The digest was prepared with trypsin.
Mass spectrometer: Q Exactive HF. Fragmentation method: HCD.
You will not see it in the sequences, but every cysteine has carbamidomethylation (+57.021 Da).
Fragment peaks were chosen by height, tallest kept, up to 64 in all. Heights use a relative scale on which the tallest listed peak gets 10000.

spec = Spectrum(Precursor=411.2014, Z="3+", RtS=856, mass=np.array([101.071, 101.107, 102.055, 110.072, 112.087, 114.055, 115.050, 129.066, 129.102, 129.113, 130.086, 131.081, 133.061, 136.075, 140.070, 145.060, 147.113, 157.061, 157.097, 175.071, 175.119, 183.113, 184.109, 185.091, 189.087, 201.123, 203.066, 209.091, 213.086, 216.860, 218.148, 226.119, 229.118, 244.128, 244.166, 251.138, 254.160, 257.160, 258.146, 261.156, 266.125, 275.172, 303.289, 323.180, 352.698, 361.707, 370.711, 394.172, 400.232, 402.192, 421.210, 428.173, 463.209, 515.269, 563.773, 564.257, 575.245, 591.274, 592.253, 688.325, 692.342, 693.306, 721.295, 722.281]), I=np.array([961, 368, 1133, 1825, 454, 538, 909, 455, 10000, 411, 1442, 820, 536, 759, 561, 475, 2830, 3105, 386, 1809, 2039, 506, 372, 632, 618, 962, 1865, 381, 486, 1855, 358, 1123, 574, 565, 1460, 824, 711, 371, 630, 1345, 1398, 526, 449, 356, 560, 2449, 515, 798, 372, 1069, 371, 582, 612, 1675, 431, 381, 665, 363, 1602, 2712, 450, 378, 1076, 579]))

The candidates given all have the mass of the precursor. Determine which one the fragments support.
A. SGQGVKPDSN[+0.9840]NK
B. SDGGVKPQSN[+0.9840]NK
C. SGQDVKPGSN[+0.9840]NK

SDGGVKPQSN[+0.9840]NK (B). Matched b and y ions per candidate: 6 for A, 8 for B and 5 for C.

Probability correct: 95%
Fragment annotation: [(129.10, "y1-H2O"), (147.11, "y1"), (688.33, "y6"), (203.07, "b2"), (175.07, "a2"), (515.27, "y10++"), (130.09, "y1-NH3"), (261.16, "y2"), (101.07, "immonium Q"), (131.08, "y2++"), (463.21, "y4"), (244.13, "y2-NH3"), (563.77, "y11-H2O++"), (101.11, "immonium K"), (591.27, "y5")]